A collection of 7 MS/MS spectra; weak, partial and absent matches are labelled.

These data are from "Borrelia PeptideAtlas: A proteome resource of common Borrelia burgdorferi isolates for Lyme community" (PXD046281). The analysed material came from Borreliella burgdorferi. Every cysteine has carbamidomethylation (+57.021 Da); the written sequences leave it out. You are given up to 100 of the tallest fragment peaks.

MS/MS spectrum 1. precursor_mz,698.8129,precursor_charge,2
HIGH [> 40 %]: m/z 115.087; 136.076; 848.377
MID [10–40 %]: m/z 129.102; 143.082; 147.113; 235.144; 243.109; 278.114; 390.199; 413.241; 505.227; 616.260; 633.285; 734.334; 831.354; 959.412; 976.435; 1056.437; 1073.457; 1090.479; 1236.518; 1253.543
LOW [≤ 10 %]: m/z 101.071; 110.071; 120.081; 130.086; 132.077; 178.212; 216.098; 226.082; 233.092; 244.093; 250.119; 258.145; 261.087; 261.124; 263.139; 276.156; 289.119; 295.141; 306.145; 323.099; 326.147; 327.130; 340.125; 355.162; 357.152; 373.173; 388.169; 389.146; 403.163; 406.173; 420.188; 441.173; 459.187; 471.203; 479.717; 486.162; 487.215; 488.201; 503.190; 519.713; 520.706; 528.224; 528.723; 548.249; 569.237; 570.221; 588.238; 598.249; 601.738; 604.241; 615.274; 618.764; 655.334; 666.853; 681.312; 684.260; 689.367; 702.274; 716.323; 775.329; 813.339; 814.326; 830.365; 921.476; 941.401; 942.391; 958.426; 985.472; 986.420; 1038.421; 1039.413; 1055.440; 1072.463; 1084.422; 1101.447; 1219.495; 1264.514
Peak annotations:
147.113	y1 +K
276.156	y2 +E
390.199	y3 +N
505.227	y4 +D
633.285	y5 +Q
734.334	y6 +T
848.377	y7 +N
976.435	y8 +Q
1090.479	y9 +N
1253.543	y10 +Y
129.102	y1-H2O
130.086	y1-NH3
258.145	y2-H2O
373.173	y3-NH3
487.215	y4-H2O
488.201	y4-NH3
615.274	y5-H2O
616.260	y5-NH3
716.323	y6-H2O
830.365	y7-H2O
831.354	y7-NH3
958.426	y8-H2O
959.412	y8-NH3
479.717	y8-H2O(2+)
1072.463	y9-H2O
1073.457	y9-NH3
1236.518	y10-NH3
618.764	y10-NH3(2+)
216.098	internal-NT
243.109	internal-NQ
244.093	internal-QD
250.119	internal-YN-CO
278.114	internal-YN
357.152	internal-NQN
406.173	internal-YNQ
459.187	internal-NTQD
101.071	imm Q
136.076	imm Y
Best hit: (+42.01)-VYNQNTQDNEK via the M+2 peak
Estimated confidence: very likely, 90%

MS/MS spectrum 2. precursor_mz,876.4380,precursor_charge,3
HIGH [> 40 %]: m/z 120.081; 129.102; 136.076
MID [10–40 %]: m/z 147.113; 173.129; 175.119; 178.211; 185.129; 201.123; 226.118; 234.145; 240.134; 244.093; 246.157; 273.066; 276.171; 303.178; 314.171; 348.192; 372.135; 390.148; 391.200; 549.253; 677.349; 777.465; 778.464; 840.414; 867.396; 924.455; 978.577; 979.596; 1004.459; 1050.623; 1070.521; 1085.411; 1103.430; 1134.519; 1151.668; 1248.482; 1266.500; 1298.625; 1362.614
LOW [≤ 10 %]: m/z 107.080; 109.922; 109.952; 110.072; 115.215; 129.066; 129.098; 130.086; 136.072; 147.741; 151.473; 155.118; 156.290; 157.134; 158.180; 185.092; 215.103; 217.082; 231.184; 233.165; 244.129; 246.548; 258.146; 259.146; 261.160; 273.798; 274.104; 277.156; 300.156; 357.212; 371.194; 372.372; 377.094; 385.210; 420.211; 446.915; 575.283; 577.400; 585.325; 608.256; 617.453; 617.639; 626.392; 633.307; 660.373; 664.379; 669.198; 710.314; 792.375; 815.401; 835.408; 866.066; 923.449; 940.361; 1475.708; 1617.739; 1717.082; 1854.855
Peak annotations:
147.113	y1 +K
234.145	y2 +S
420.211	y4 +GE
549.253	y5 +E
677.349	y6 +K
840.414	y7 +Y
1134.519	y9 +FM(+15.99)
1475.708	y12 +LDI
1854.855	y15 +YSE
276.171	b2 +FK
391.200	b3 +D
660.373	b6 +VVA
129.102	y1-H2O
130.086	y1-NH3
923.449	y8-CH4SO
1070.521	y9-CH4SO
1298.625	y11-CH4SO
259.146	b2-NH3
274.104	internal-GES
314.171	internal-DVV
348.192	internal-ALY
385.210	internal-DVVA
120.081	imm F
136.076	imm Y
924.455	y8-CH4SO iso1
Best hit: FKDVVALYSELDIFM(+15.99)YKEGESK
Estimated confidence: near certain, 99%

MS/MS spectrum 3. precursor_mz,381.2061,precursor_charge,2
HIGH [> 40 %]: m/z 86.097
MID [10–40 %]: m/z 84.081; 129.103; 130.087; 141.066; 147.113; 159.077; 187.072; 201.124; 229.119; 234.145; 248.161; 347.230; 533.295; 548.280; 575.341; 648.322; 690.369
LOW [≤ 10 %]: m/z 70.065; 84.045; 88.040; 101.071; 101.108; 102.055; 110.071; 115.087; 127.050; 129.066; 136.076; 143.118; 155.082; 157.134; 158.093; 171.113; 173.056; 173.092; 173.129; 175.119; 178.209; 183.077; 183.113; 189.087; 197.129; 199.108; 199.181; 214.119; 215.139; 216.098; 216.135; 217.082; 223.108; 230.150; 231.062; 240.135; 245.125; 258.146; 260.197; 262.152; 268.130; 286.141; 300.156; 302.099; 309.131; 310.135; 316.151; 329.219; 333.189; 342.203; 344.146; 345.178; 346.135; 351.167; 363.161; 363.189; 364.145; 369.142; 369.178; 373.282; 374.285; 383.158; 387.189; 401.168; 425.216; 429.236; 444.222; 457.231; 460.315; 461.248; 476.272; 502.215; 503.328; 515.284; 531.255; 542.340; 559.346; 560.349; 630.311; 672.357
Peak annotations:
147.113	y1 +K
234.145	y2 +S
347.230	y3 +L
460.315	y4 +L
575.341	y5 +N(+0.98)
690.369	y6 +N(+0.98)
187.072	b2 +AN(+0.98)
302.099	b3 +N(+0.98)
129.103	y1-H2O
130.087	y1-NH3
216.135	y2-H2O
329.219	y3-H2O
672.357	y6-H2O
159.077	a2
173.129	internal-LS-CO
183.113	internal-LS-H2O
201.124	internal-LS
229.119	internal-N(+0.98)L
231.062	internal-N(+0.98)N(+0.98)
342.203	internal-N(+0.98)LL
344.146	internal-N(+0.98)N(+0.98)L
429.236	internal-N(+0.98)LLS
457.231	internal-N(+0.98)N(+0.98)LL
84.081	imm K-NH3
86.097	imm L/I
101.108	imm K
Best hit: AN(+0.98)N(+0.98)LLSK
Estimated confidence: near certain, 99%

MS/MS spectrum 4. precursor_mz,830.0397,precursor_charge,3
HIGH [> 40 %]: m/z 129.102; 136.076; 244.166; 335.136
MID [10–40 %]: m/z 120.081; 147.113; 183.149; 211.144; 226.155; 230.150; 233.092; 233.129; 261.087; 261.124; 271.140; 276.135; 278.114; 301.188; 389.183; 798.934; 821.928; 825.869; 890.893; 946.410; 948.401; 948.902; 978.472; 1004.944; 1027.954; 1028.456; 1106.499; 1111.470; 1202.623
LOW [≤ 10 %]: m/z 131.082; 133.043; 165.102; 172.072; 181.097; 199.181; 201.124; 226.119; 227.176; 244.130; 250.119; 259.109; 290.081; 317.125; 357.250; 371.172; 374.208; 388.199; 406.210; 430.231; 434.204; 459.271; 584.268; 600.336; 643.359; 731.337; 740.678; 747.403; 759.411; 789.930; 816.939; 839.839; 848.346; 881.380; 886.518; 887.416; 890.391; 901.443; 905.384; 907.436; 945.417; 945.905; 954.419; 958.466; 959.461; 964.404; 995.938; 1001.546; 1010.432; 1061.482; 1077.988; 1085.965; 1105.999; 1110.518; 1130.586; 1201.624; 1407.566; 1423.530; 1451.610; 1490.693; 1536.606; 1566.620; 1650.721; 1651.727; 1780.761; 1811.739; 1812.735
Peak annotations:
147.113	y1 +K
244.166	y2 +P
301.188	y3 +G
430.231	y4 +E
600.336	y6 +AV
747.403	y7 +F
374.208	y7(2+)
907.436	y8 +C
978.472	y9 +A
964.404	y17(2+)
1028.456	y18(2+) +K
1085.965	y19(2+) +D
129.102	y1-H2O
226.155	y2-H2O
120.081	imm F
133.043	imm C(cam)
Best hit: AFVDKCCAADDKEACFAVEGPK
Estimated confidence: near certain, 99%

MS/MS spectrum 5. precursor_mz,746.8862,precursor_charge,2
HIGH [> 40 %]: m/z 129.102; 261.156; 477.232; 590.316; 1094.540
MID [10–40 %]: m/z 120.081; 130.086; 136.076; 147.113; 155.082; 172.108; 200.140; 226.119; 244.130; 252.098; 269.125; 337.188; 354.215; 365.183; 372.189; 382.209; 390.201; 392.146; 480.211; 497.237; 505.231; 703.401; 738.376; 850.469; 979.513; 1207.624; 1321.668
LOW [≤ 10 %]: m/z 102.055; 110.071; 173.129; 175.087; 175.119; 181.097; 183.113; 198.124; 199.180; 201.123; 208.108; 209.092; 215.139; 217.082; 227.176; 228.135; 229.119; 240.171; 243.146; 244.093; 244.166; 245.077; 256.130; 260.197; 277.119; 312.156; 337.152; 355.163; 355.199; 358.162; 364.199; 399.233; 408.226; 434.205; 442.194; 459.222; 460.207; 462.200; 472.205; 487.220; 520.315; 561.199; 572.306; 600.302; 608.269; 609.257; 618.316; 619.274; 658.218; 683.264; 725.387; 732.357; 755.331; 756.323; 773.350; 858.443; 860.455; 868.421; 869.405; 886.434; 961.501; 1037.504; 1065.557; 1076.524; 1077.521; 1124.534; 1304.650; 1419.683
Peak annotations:
147.113	y1 +K
261.156	y2 +N
390.201	y3 +E
477.232	y4 +S
590.316	y5 +L
703.401	y6 +I
850.469	y7 +F
979.513	y8 +E
1094.540	y9 +D
1207.624	y10 +L
1321.668	y11 +N
129.102	y1-H2O
130.086	y1-NH3
243.146	y2-H2O
244.130	y2-NH3
372.189	y3-H2O
459.222	y4-H2O
460.207	y4-NH3
572.306	y5-H2O
961.501	y8-H2O
1076.524	y9-H2O
1077.521	y9-NH3
1304.650	y11-NH3
358.162	internal-LDE
392.146	internal-DEF
472.205	internal-NLDE
505.231	internal-LDEF
102.055	imm E
120.081	imm F
Best hit: (+42.01)-KNLDEFILSENK via the M+1 peak
Estimated confidence: toss-up, 50%
Runners-up: (+42.01)-KN(+0.98)LDEFILSENK [toss-up, 40%]
The 1 Da shift has two readings: isotope or deamidation.

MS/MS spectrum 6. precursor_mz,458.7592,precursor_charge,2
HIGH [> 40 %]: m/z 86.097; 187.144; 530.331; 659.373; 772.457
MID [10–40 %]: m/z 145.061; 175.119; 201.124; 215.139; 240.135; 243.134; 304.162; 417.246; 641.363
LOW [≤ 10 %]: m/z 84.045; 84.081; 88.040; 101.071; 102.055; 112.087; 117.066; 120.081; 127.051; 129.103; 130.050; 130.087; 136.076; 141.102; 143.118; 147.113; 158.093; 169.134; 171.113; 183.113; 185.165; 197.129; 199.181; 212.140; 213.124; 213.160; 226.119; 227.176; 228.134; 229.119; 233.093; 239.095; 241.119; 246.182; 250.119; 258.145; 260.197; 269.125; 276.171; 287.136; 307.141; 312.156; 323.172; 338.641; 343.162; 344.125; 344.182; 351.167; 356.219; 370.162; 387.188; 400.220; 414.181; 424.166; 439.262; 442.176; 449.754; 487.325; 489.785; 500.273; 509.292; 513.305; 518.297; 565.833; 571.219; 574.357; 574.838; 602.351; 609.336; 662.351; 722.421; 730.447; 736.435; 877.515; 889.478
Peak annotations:
175.119	y1 +R
304.162	y2 +E
417.246	y3 +I
530.331	y4 +L
659.373	y5 +E
772.457	y6 +L
158.093	y1-NH3
287.136	y2-NH3
400.220	y3-NH3
513.305	y4-NH3
641.363	y5-H2O
199.181	internal-LI-CO
215.139	internal-LE-CO
227.176	internal-LI
243.134	internal-LE
356.219	internal-LEL
84.045	imm E-H2O
86.097	imm L/I
102.055	imm E
112.087	imm R-NH3
Best hit: (+42.01)-TLELIER via the M+1 peak
Estimated confidence: very likely, 90%

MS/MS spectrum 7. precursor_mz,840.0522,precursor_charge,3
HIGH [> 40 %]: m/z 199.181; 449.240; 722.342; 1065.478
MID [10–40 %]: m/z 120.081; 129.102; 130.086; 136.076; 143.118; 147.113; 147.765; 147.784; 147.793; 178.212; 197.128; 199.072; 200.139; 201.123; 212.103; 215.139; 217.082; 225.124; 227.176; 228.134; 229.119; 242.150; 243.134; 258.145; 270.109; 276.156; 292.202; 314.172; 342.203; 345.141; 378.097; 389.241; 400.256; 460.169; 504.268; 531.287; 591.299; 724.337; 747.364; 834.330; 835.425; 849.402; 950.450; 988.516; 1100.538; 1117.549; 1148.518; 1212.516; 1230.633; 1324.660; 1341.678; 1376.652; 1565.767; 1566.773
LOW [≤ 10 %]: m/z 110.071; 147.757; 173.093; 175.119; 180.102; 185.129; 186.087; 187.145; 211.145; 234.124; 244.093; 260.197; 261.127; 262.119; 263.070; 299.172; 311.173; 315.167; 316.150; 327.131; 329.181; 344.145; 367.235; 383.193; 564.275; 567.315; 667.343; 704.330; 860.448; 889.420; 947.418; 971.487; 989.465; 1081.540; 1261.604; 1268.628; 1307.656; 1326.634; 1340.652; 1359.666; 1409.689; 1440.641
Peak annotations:
147.113	y1 +K
276.156	y2 +E
389.241	y3 +L
504.268	y4 +D
591.299	y5 +S
722.342	y6 +M
835.425	y7 +I
950.450	y8 +D
1065.478	y9 +D
1212.516	y10 +M(+15.99)
227.176	b2 +LI
342.203	b3 +D
849.402	b8
129.102	y1-H2O
130.086	y1-NH3
258.145	y2-H2O
704.330	y6-H2O
1148.518	y10-CH4SO
1261.604	y11-CH4SO
989.465	b10-H2O
199.181	a2
244.093	internal-AGD
299.172	internal-ANI
316.150	internal-SDL
344.145	internal-DDI
345.141	internal-DTAG
378.097	internal-M(+15.99)DD
136.076	imm Y
Best hit: LIDTAGDYGTANIM(+15.99)DDIMSDLEK via the M+1 peak
Estimated confidence: very likely, 95%